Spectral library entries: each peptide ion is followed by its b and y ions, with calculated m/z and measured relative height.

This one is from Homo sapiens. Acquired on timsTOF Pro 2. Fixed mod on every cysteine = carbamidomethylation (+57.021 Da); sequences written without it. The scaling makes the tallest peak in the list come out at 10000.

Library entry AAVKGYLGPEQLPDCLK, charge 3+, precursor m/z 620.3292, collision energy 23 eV
1114.589 Th / 3481 "b11"
1099.545 Th / 2915 "y9"
1002.492 Th / 4939 "y8"
986.531 Th / 364 "b10"
873.450 Th / 1012 "y7"
760.435 Th / 4009 "b8"
745.391 Th / 3845 "y6"
745.371 Th / 4009 "y13^2"
703.414 Th / 4778 "b7"
632.307 Th / 10000 "y5"
614.340 Th / 4614 "b12^2"
578.787 Th / 6924 "y10^2"
557.798 Th / 5952 "b11^2"
550.276 Th / 4939 "y9^2"
493.769 Th / 6924 "b10^2"
437.229 Th / 8828 "y7^2"
373.199 Th / 4939 "y6^2"
316.657 Th / 5991 "y5^2"

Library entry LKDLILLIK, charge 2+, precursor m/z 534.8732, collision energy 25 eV
955.655 Th / 6885 "y8"
827.560 Th / 3589 "y7"
809.549 Th / 6118 "b7"
696.465 Th / 10000 "b6"
599.449 Th / 8589 "y5"
583.381 Th / 7002 "b5"
486.365 Th / 6528 "y4"
373.281 Th / 6763 "y3"
357.213 Th / 8940 "b3"

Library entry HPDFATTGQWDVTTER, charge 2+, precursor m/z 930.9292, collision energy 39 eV
1293.607 Th / 5708 "y11"
1256.533 Th / 6104 "b11"
1192.559 Th / 5591 "y10"
1141.506 Th / 4463 "b10"
720.352 Th / 6553 "y6"
605.325 Th / 6665 "y5"
497.214 Th / 10000 "b4"
350.146 Th / 9038 "b3"

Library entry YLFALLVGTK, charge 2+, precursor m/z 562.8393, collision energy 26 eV
961.608 Th / 5542 "y9"
877.518 Th / 5659 "b8"
848.524 Th / 8857 "y8"
721.428 Th / 4629 "b6"
701.456 Th / 6802 "y7"
630.419 Th / 7314 "y6"
517.334 Th / 10000 "y5"
495.260 Th / 5942 "b4"
404.250 Th / 1829 "y4"
305.182 Th / 1771 "y3"
277.155 Th / 7598 "b2"

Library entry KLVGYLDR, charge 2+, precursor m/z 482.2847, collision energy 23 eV
835.467 Th / 6240 "y7"
789.451 Th / 5640 "b7"
722.383 Th / 6777 "y6"
623.315 Th / 10000 "y5"
566.293 Th / 5103 "y4"
403.230 Th / 3088 "y3"
341.255 Th / 3323 "b3"
242.186 Th / 7549 "b2"

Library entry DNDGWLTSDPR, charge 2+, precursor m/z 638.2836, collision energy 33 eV
1004.396 Th / 2031 "b9"
931.463 Th / 2500 "y8"
874.442 Th / 1979 "y7"
688.362 Th / 521 "y6"
588.205 Th / 2605 "b5"
575.278 Th / 10000 "y5"
402.126 Th / 5000 "b4"
387.199 Th / 4426 "y3"
272.172 Th / 7344 "y2"

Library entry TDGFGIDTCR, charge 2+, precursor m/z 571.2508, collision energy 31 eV
1040.447 Th / 2878 "y9"
967.383 Th / 1788 "b9"
925.420 Th / 4395 "y8"
868.398 Th / 3425 "y7"
721.330 Th / 10000 "y6"
706.304 Th / 2485 "b7"
664.308 Th / 4211 "y5"
591.277 Th / 2576 "b6"
551.224 Th / 2849 "y4"
478.193 Th / 3606 "b5"
436.197 Th / 2485 "y3"
421.172 Th / 2212 "b4"
274.103 Th / 2939 "b3"
217.082 Th / 1545 "b2"

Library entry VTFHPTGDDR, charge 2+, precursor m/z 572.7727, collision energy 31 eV
1045.470 Th / 3440 "y9"
944.422 Th / 1991 "y8"
855.400 Th / 3257 "b8"
797.354 Th / 3801 "y7"
660.295 Th / 10000 "y6"
563.242 Th / 3665 "y5"
485.251 Th / 2217 "b4"
290.146 Th / 3982 "y2"
201.123 Th / 3167 "b2"

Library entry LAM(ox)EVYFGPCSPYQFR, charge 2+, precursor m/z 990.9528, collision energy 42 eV
1421.631 Th / 3845 "y11"
1258.567 Th / 4807 "y10"
1111.499 Th / 8174 "y9"
1054.478 Th / 8750 "y8"
957.425 Th / 4136 "y7"
927.428 Th / 7212 "b8"
870.407 Th / 10000 "b7"
797.394 Th / 5962 "y6"
723.338 Th / 7788 "b6"
710.362 Th / 7788 "y5"
560.275 Th / 9712 "b5"
461.206 Th / 5479 "b4"

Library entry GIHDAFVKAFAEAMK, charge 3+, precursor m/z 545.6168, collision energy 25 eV
939.505 Th / 4033 "b9"
895.471 Th / 6592 "y8"
767.376 Th / 4431 "y7"
740.373 Th / 6763 "b7"
732.869 Th / 8125 "y13^2"
696.339 Th / 5171 "y6"
664.339 Th / 7158 "y12^2"
643.830 Th / 3240 "b12^2"
641.304 Th / 10000 "b6"
494.236 Th / 3579 "b5"
470.256 Th / 8237 "b9^2"
349.190 Th / 8013 "y3"
308.172 Th / 4944 "b3"

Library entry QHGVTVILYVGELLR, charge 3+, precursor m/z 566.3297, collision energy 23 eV
1011.562 Th / 5635 "b9"
962.567 Th / 2712 "y8"
849.483 Th / 4746 "y7"
848.499 Th / 5127 "b8"
735.415 Th / 6187 "b7"
686.420 Th / 6694 "y6"
622.331 Th / 3899 "b6"
587.351 Th / 7925 "y5"
555.819 Th / 6611 "b10^2"
530.330 Th / 4238 "y4"
506.285 Th / 2076 "b9^2"
425.245 Th / 10000 "y7^2"
424.753 Th / 6523 "b8^2"

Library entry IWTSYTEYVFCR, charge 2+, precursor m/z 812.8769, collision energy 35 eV
1511.662 Th / 3242 "y11"
1325.583 Th / 6035 "y10"
1224.535 Th / 5723 "y9"
1143.536 Th / 1937 "b9"
1137.503 Th / 3918 "y8"
974.440 Th / 10000 "y7"
881.404 Th / 1892 "b7"
873.392 Th / 4504 "y6"
752.361 Th / 4233 "b6"
744.350 Th / 3560 "y5"
651.314 Th / 3513 "b5"
581.286 Th / 6035 "y4"
488.250 Th / 5767 "b4"
482.218 Th / 6577 "y3"
401.218 Th / 7119 "b3"
300.171 Th / 9595 "b2"

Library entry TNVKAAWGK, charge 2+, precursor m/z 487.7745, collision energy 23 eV
873.494 Th / 763 "y8"
828.436 Th / 4497 "b8"
771.415 Th / 2450 "b7"
759.451 Th / 2490 "y7"
660.383 Th / 10000 "y6"
585.336 Th / 5381 "b6"
532.288 Th / 6265 "y5"
514.298 Th / 1205 "b5"
461.251 Th / 3535 "y4"
390.214 Th / 6143 "y3"
315.166 Th / 1326 "b3"

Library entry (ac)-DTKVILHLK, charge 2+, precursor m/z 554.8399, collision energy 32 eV
951.635 Th / 743 "y8"
850.587 Th / 676 "y7"
849.483 Th / 2905 "b7"
722.492 Th / 10000 "y6"
712.424 Th / 5269 "b6"
623.424 Th / 9595 "y5"
599.340 Th / 3784 "b5"
510.340 Th / 6079 "y4"
486.256 Th / 5337 "b4"
397.256 Th / 6890 "y3"
387.187 Th / 7295 "b3"
260.197 Th / 5405 "y2"